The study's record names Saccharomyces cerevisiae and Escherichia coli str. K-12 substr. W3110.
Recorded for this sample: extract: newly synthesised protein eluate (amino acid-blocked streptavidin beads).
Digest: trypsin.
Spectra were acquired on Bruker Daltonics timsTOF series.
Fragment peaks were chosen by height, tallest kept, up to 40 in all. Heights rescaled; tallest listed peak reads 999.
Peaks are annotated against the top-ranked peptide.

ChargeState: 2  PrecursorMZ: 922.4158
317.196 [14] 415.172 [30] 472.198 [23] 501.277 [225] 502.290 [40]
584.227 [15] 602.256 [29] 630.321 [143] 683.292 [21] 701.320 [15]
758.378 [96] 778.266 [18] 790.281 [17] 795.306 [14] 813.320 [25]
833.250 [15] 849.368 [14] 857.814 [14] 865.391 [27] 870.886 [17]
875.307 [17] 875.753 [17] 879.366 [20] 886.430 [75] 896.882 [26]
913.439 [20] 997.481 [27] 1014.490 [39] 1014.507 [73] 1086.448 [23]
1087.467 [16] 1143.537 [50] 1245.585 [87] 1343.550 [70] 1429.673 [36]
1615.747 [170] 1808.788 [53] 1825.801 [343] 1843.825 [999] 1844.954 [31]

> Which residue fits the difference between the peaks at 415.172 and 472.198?
Spacing 57.026 -> glycine (G), residue mass 57.021.

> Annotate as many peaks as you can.
317.20: y3
501.28: y5
630.32: y6
758.38: y7
886.43: y8
1014.49: y9
1143.54: y10
1429.67: y13
1615.75: y14
865.39: y15^2
415.17: b3
472.20: b4
1086.45: b9
1343.55: b11
997.48: y9-NH3
683.29: b6-H2O
813.32: b7-NH3
1843.83: p

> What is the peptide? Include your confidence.
NNWGQTEQQQEPSAAR (0.99)